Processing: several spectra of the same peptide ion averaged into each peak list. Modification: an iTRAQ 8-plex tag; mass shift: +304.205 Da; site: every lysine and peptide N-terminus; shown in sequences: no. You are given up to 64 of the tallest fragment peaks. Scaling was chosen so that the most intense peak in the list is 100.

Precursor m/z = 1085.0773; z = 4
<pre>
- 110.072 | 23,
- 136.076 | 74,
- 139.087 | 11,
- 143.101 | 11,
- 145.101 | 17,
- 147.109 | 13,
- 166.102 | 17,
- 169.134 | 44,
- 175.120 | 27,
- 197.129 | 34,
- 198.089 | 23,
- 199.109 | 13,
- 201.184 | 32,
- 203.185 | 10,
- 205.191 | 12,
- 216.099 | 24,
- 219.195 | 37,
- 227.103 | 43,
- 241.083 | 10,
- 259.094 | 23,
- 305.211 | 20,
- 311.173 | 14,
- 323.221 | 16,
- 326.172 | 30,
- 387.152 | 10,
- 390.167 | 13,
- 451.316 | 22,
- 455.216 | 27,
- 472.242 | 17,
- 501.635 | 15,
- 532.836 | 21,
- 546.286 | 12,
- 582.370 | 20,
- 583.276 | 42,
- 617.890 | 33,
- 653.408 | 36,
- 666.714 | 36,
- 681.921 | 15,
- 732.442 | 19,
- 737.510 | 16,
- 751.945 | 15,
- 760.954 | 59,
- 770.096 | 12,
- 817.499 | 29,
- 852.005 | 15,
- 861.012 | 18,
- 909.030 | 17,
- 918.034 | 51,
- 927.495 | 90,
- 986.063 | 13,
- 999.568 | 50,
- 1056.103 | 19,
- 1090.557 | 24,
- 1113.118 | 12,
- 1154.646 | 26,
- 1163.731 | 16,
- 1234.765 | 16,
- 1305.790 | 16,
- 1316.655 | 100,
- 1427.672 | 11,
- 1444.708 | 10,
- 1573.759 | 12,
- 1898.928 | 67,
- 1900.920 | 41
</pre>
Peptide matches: {"KGGVNVAAGTGISNYINTIPVEEQPEYPGNLELER": 0.99}
Modifications: only the fixed ones
Theoretical neutral mass: 4336.2801 Da
Explained intensity: 78%
Protein match: Pyruvate dehydrogenase E1 component (aceE, P0AFG8)
Location: 46-80
Protein's organism: Escherichia coli
Stretches of unproven order: G2-N5, T18-I19, P20-E22, P25-E26, P28-L31, E32-E34
Ions assigned:
y1+: 175.120
y4+: 546.286
y8+: 927.495
y9+: 1090.557
y11+: 1316.655
y12+: 1444.708
y13+: 1573.759
y16+: 1898.928
b1+: 737.510
b5++: 532.836
b6+: 1163.731
b6++: 582.370
b7+: 1234.765
b7++: 617.890
b8+: 1305.790
b8++: 653.408
b9++: 681.921
b10++: 732.442
b11++: 760.954
b12++: 817.499
b13++: 861.012
b14++: 918.034
b15++: 999.568
b16++: 1056.103
b17++: 1113.118
y12-NH3+: 1427.672
b11-H2O++: 751.945
b13-H2O++: 852.005
b14-H2O++: 909.030
b18-H2O++: 1154.646
int. PV-CO: 169.134
int. PV: 197.129
int. NT-H2O: 198.089
int. PE-CO: 199.109
int. NT: 216.099
int. PE: 227.103
int. EE-H2O: 241.083
int. EE: 259.094
int. PVE: 326.172
int. EEQ: 387.152
int. PEY: 390.167
int. PVEE: 455.216
int. PVEEQ: 583.276
immonium Y: 136.076
tag ion: 305.211

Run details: The biological material was derived from Escherichia coli. Note that fragmentation was by HCD.